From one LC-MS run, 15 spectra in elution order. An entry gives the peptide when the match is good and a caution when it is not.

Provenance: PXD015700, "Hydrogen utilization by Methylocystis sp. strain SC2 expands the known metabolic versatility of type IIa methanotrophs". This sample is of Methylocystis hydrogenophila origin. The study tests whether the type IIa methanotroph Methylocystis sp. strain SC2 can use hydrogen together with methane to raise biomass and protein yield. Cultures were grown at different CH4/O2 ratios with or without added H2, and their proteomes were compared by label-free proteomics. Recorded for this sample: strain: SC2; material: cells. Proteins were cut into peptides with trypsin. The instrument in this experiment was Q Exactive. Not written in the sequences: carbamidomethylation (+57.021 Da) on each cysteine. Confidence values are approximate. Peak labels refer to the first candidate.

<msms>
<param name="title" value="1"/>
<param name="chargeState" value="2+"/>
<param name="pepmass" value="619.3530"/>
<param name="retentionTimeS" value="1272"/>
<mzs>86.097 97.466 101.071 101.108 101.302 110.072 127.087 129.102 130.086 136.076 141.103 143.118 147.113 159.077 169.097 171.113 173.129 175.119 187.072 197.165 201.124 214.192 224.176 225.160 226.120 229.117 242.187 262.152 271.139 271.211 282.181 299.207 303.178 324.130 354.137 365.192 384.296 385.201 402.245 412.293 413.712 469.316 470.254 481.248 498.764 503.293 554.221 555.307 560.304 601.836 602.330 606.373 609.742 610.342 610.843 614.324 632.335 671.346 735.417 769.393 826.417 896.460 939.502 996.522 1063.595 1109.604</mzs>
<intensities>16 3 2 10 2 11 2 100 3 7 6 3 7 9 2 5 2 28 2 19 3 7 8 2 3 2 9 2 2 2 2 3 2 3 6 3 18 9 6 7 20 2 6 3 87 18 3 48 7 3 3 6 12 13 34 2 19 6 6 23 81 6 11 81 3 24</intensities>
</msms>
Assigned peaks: no assignments
First choice: not identified

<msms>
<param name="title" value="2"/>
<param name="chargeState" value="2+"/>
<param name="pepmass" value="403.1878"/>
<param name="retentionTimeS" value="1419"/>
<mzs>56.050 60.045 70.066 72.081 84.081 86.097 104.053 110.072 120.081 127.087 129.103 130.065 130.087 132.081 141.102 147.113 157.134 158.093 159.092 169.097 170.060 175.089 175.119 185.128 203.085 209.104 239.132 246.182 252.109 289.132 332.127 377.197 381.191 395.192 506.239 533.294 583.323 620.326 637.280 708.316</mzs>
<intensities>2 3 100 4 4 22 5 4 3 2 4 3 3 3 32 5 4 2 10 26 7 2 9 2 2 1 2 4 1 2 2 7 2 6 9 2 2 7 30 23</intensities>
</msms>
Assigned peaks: y1 +R 175.12, y3 +AM 377.20, y4 +E 506.24, y5 +M 637.28, y6 +A 708.32, b2 +PA 169.10, y1-NH3 158.09, y2-NH3 289.13, a2 141.10, internal-AM-CO 175.09, internal-AM 203.09, internal-AME 332.13, P immonium 70.07, M immonium 104.05
First choice: PAMEAMR (0.99)

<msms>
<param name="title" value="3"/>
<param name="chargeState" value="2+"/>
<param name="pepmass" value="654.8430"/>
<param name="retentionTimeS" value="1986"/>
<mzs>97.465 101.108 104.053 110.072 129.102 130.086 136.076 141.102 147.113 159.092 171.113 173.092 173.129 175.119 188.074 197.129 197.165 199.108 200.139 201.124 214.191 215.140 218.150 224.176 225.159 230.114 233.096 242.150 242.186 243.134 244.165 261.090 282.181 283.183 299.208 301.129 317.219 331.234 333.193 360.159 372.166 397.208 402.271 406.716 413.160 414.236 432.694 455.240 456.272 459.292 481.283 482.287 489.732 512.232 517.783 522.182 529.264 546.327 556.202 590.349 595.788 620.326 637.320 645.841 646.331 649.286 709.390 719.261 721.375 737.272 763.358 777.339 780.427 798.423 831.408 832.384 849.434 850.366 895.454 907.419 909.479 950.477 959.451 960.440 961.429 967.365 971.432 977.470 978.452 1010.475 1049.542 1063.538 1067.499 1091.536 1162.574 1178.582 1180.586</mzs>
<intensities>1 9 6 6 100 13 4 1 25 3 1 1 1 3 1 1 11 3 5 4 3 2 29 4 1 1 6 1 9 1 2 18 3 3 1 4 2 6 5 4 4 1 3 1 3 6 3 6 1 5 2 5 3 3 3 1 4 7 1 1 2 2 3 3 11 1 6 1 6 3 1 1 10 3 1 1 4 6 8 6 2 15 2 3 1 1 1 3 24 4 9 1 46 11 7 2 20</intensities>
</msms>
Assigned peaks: y1 +K 147.11, y2 +A 218.15, y3 +I 331.23, y7 709.39, y8 +A 780.43, y9 +S(fo) 895.45, y10 +D 1010.48, y11 +G 1067.50, y12 +I 1180.59, b2 +KI 242.19, b3 +G 299.21, b4 +D 414.24, b5 +S(fo) 529.26, b10 978.45, b10^2 489.73, b11 +I 1091.54, b12 +A 1162.57, y1-H2O 129.10, y1-NH3 130.09, y2-H2O 200.14, y2-NH3 201.12, b2-H2O 224.18, b2-NH3 225.16, b3-NH3 282.18, b4-NH3 397.21, b5-NH3 512.23, b10-H2O 960.44, b10-NH3 961.43, a1 101.11, a2 214.19, a11 1063.54, prec-H2O^2 645.84, prec-NH3^2 646.33, internal-IG 171.11
First choice: KIGDS(fo)AFSGSIAK (0.90)

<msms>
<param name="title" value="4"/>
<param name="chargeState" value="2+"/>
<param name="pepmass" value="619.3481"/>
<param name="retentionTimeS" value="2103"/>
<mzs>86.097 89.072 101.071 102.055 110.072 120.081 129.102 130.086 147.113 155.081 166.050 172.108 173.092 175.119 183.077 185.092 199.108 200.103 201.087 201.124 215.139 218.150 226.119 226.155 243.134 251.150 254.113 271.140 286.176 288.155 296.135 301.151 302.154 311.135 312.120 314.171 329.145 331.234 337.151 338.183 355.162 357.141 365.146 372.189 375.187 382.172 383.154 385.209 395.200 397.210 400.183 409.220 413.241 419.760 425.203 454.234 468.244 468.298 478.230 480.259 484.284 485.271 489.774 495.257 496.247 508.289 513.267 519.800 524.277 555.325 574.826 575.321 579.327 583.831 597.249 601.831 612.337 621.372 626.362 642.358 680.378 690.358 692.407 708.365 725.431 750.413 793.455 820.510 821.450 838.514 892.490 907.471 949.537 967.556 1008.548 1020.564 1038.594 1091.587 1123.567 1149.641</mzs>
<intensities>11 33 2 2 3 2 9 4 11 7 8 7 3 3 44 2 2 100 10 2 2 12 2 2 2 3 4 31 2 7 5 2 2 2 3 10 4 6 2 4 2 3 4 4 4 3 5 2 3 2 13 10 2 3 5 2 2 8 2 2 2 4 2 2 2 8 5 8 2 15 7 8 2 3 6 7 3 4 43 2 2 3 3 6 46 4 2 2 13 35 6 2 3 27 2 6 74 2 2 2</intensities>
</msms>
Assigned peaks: y1 +K 147.11, y2 +A 218.15, y3 +I 331.23, y4 +H(ox) 484.28, y5 +A 555.33, y6 +A 626.36, y7 +V 725.43, y8 +L 838.51, y8^2 419.76, y9 +E 967.56, y10 +A 1038.59, y10^2 519.80, y11^2 +Q 583.83, b2 +AQ 200.10, b3 +A 271.14, b4 +E 400.18, b5 +L 513.27, b6 +V 612.34, b9 +AAH(ox) 907.47, b9^2 454.23, b11 +IA 1091.59, y1-H2O 129.10, y1-NH3 130.09, y2-NH3 201.12, y11-H2O^2 574.83, y11-NH3^2 575.32, b2-NH3 183.08, b3-NH3 254.11, b4-H2O 382.17, b4-NH3 383.15, b5-H2O 495.26, a2 172.11, a4 372.19, a5 485.27, internal-AE-CO 173.09, internal-AE 201.09, internal-EL-CO 215.14, internal-EL 243.13, internal-AAH(ox) 296.14, internal-QAE-H2O 311.14, internal-AEL 314.17, internal-QAE 329.15, internal-AH(ox)I 338.18, internal-AAH(ox)I 409.22, internal-AELV 413.24, L/I immonium 86.10, Q immonium 101.07, E immonium 102.06, H immonium 110.07
First choice: AQAELVAAH(ox)IAK (0.60)

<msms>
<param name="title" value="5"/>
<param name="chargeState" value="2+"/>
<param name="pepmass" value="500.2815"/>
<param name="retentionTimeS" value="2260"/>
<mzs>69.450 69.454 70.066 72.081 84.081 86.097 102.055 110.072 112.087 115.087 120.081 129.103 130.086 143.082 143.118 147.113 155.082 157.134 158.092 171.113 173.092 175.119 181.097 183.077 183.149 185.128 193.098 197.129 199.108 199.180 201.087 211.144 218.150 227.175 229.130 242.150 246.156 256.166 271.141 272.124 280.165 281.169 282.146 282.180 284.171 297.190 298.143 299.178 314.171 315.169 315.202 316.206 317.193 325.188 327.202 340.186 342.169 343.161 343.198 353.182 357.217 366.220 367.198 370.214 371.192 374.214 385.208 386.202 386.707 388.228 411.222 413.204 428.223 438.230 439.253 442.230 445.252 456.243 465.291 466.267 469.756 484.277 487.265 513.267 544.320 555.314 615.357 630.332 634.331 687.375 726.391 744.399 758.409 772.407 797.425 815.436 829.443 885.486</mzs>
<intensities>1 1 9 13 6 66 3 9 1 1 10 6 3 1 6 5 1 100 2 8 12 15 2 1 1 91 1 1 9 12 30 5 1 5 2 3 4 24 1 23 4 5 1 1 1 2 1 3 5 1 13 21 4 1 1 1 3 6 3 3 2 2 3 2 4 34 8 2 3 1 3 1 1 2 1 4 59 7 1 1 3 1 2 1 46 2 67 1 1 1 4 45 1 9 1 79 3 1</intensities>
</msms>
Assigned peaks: no assignments
First choice: no reliable match

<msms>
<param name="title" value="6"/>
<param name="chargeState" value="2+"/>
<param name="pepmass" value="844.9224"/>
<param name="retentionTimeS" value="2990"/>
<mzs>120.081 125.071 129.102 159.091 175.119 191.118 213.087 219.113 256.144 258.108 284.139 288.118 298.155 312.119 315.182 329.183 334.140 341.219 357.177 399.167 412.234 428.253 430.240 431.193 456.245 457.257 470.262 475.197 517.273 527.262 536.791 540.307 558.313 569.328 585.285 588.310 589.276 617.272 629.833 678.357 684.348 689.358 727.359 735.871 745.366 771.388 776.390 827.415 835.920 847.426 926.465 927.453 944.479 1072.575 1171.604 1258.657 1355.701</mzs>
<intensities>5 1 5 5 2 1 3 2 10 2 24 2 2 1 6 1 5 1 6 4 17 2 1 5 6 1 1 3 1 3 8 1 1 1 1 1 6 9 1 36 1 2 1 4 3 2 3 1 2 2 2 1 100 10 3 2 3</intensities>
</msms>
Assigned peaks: y4 430.24, y5 +S 517.27, y6 +A 588.31, y7 +T 689.36, y8 +S 776.39, y9 +A 847.43, y10 +P 944.48, y11 +K 1072.58, y11^2 536.79, y12 +W 1258.66, y12^2 629.83, y13 +P 1355.70, y13^2 678.36, y14^2 +D 735.87, y15^2 +A 771.39, b2 +FA 219.11, b3 +D 334.14, b4 +P 431.19, b5 +W 617.27, b6 +K 745.37, y4-H2O 412.23, y10-H2O 926.47, y10-NH3 927.45, b6-H2O 727.36, a2 191.12, a5 589.28, prec-H2O^2 835.92, internal-DP 213.09, internal-PW-CO 256.14, internal-PW 284.14, internal-WK 315.18, internal-PAST 357.18, internal-DPW 399.17, internal-DPWK 527.26, F immonium 120.08, W immonium 159.09
First choice: FADPWKPASTASGPSR(me) (0.45)

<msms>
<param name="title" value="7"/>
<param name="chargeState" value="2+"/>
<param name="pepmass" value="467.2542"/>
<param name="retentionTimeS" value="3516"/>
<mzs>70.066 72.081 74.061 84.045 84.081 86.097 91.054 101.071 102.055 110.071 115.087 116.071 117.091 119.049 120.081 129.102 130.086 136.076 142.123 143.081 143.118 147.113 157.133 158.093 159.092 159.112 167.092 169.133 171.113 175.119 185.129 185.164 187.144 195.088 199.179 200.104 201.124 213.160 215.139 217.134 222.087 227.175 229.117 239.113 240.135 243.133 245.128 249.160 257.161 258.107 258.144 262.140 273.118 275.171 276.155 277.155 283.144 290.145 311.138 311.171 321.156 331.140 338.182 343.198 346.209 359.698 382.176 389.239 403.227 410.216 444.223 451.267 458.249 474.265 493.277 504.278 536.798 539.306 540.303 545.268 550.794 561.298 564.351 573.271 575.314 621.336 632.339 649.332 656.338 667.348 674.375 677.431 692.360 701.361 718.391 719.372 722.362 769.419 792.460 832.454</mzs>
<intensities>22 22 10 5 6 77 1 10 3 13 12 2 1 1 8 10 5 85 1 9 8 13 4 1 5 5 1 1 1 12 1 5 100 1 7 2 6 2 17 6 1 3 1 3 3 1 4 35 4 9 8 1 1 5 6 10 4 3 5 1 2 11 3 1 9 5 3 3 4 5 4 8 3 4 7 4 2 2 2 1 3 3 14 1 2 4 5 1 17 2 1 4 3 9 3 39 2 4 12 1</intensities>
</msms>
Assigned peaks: no assignments
First choice: no confident match

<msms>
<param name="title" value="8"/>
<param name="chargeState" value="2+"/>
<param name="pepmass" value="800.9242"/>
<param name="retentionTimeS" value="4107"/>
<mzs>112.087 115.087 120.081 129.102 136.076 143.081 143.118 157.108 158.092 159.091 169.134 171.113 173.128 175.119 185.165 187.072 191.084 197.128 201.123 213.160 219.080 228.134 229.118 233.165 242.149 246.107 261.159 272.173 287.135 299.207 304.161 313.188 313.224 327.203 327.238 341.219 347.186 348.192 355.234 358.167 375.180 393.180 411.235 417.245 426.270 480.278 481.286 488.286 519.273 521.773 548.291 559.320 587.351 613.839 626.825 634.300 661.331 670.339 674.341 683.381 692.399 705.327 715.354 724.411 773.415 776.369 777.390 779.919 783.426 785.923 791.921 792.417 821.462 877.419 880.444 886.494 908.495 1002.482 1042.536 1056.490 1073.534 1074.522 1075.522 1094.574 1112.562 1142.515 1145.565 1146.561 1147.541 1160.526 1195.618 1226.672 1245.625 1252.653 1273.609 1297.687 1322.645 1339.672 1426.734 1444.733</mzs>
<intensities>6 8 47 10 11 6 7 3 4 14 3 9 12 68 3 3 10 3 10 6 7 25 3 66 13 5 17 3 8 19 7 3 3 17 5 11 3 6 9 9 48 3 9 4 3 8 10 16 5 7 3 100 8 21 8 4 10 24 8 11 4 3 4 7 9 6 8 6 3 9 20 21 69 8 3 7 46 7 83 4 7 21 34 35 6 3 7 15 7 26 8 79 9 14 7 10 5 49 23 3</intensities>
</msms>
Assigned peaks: no assignments
First choice: not identified

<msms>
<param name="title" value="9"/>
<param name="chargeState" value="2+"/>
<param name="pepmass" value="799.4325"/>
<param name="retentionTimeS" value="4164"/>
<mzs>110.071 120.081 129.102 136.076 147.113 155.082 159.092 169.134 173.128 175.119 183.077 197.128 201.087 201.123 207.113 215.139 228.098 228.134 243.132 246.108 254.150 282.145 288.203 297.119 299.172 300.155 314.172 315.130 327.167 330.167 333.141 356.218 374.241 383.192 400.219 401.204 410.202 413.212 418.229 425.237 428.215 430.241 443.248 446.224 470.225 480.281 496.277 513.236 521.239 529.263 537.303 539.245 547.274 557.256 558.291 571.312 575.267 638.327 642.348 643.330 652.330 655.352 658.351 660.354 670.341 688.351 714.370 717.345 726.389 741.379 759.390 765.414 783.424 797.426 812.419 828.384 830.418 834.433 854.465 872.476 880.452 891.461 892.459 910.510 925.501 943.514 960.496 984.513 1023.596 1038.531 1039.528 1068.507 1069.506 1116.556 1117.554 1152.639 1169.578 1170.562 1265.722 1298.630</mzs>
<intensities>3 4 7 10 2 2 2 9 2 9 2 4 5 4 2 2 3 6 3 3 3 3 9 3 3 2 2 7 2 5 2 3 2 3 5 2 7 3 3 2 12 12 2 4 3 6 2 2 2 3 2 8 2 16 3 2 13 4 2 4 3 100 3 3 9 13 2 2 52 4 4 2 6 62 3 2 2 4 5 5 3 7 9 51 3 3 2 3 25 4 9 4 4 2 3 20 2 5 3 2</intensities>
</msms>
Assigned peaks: no assignments
First choice: no peptide assigned

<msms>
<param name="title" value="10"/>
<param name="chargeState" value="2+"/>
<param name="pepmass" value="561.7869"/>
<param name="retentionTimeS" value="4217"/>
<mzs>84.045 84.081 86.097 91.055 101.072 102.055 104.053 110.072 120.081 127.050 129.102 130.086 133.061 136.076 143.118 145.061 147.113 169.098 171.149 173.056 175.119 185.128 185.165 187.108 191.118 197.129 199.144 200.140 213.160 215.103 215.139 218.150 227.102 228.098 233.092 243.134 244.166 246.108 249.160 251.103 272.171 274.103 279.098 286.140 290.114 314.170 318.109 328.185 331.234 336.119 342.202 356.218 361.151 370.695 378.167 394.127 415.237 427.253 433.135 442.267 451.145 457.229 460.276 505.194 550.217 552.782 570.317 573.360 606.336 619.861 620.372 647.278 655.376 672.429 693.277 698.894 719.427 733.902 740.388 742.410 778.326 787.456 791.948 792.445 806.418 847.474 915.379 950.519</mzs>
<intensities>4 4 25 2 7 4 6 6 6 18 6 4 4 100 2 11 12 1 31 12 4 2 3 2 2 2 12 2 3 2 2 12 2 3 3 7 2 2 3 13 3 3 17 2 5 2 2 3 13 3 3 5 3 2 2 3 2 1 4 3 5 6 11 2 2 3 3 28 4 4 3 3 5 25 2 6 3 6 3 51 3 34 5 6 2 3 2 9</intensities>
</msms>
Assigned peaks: no assignments
First choice: none found

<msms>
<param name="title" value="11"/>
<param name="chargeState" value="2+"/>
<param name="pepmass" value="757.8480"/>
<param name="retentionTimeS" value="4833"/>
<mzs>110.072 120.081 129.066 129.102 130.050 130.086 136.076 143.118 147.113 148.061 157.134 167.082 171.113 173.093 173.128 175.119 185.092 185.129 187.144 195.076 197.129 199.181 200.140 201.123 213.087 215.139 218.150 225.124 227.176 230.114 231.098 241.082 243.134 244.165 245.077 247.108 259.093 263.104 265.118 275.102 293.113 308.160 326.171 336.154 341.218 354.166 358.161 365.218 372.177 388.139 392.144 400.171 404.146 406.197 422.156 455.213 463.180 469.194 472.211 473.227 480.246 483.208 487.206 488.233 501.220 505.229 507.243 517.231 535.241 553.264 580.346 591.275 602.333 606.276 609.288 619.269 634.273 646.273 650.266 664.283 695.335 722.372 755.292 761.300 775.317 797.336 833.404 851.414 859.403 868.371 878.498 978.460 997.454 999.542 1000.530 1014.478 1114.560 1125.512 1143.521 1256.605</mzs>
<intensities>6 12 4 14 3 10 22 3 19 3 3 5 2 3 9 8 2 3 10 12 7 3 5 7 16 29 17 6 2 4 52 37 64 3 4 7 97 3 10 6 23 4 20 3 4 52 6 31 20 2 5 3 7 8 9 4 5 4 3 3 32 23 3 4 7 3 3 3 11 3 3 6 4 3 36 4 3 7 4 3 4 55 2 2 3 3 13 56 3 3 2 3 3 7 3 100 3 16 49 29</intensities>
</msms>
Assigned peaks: no assignments
First choice: unassigned

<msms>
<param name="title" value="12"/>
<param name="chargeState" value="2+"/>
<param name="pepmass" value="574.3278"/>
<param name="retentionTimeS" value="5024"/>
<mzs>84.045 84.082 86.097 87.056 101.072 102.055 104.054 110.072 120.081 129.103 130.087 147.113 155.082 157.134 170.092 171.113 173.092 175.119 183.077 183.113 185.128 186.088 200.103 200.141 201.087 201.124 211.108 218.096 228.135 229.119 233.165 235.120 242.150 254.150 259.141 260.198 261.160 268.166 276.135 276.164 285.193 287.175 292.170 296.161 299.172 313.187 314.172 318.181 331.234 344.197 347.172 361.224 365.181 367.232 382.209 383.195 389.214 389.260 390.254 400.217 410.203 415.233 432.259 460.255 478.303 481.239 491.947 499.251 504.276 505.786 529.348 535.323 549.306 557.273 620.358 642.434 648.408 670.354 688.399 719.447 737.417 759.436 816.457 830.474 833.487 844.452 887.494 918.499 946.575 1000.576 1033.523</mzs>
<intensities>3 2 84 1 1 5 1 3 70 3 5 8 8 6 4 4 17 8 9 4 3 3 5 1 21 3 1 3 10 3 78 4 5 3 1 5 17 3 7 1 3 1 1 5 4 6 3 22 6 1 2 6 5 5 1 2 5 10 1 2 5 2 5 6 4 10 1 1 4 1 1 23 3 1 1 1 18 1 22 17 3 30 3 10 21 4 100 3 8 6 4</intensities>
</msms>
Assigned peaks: y1 +K 147.11, y2 +L 260.20, y3 +A 331.23, y4 +F 478.30, y5 +G 535.32, y5^2 268.17, y6 +L 648.41, y7 +A 719.45, y8 +N 833.49, y9 +L 946.58, b2 +EA 201.09, b3 +L 314.17, b5 +NA 499.25, y1-H2O 129.10, y1-NH3 130.09, y8-NH3 816.46, y10-NH3 1000.58, b2-H2O 183.08, b3-H2O 296.16, b4-H2O 410.20, b5-H2O 481.24, a1 102.06, a2 173.09, internal-AL-CO 157.13, internal-LG 171.11, internal-AL 185.13, internal-NA 186.09, internal-LN-CO 200.14, internal-LN 228.14, internal-ALG 242.15, internal-GFA 276.14, internal-ALN 299.17, internal-LGF 318.18, E-H2O immonium 84.05, K-NH3 immonium 84.08, L/I immonium 86.10, N immonium 87.06, F immonium 120.08
First choice: EALNALGFALK via the M+1 peak (0.99)

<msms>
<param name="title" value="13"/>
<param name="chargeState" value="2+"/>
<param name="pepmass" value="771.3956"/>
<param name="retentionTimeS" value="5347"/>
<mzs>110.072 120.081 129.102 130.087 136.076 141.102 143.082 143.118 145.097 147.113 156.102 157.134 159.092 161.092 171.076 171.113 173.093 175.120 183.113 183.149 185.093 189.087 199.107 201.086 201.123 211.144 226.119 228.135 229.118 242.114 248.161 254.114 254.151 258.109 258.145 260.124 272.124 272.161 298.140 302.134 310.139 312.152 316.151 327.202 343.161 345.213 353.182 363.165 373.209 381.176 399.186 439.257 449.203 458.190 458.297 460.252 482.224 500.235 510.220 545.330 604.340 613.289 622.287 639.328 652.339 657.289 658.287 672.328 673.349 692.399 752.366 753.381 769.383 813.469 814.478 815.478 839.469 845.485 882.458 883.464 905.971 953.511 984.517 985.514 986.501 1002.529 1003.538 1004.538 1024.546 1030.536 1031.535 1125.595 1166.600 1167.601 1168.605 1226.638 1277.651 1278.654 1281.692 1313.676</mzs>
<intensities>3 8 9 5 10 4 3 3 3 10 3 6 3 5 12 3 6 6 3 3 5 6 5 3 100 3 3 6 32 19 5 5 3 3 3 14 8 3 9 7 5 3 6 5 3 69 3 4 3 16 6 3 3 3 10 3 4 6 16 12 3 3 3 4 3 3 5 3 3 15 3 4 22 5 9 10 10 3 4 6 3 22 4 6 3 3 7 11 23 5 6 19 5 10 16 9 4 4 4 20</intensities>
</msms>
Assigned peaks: y1 +K 147.11, y2 +T 248.16, y3 +P 345.21, y4 +L 458.30, y5 +S 545.33, y6 +F 692.40, y7 +F 839.47, y8 +N 953.51, y9 +A 1024.55, y10 +T 1125.60, y11 +T 1226.64, y12 +S 1313.68, b2 +N(deam)I 229.12, b3 +S 316.15, y1-H2O 129.10, y1-NH3 130.09, y3-H2O 327.20, b3-H2O 298.14, b4-H2O 399.19, b5-H2O 500.24, a2 201.12, internal-TA-CO 145.10, internal-ST-CO 161.09, internal-ST-H2O 171.08, internal-PT-CO 171.11, internal-TA 173.09, internal-LP-CO 183.15, internal-ST 189.09, internal-PT 199.11, internal-LP 211.14, F immonium 120.08
First choice: N(deam)ISTTANFFSLPTK (0.90)

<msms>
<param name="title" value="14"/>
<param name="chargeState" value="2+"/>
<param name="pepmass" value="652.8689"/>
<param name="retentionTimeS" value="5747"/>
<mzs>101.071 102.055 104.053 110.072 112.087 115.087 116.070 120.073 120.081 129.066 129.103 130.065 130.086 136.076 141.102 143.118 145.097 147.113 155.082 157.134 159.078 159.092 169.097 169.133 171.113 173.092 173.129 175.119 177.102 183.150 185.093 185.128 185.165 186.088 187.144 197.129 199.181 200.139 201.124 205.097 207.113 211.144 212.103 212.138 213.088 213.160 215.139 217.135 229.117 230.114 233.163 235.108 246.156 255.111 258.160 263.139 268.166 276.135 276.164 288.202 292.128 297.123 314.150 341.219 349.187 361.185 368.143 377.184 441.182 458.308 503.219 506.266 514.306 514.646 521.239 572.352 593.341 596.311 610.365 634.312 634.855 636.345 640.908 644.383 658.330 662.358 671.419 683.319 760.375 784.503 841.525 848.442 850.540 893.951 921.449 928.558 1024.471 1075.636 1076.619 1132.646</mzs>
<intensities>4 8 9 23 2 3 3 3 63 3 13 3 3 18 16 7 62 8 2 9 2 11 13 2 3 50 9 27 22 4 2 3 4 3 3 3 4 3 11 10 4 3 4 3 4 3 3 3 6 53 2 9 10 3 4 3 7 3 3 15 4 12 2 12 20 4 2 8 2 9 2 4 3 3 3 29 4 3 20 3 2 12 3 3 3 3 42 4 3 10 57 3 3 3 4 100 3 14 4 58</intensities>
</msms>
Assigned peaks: no assignments
First choice: no peptide assigned

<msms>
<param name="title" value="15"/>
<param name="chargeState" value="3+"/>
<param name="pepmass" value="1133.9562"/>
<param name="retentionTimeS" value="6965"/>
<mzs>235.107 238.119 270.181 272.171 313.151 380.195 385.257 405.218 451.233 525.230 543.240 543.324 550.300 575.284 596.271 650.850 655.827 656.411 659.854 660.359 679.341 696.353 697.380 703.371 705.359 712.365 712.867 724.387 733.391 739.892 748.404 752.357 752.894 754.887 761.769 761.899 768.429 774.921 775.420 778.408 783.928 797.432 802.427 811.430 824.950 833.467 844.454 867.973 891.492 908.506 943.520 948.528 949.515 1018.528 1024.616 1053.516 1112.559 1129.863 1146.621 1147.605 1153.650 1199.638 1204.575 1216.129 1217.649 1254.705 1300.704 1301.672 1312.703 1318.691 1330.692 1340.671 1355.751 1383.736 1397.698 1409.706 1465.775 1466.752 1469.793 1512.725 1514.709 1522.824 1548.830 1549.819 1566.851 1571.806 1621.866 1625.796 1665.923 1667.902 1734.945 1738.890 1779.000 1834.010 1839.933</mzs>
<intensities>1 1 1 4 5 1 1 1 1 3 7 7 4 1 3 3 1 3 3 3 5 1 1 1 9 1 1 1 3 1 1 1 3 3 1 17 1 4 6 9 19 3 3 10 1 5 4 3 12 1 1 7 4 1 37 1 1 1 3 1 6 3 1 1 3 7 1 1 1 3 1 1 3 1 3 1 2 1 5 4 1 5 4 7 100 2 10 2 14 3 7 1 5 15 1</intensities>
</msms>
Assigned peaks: no assignments
First choice: not identified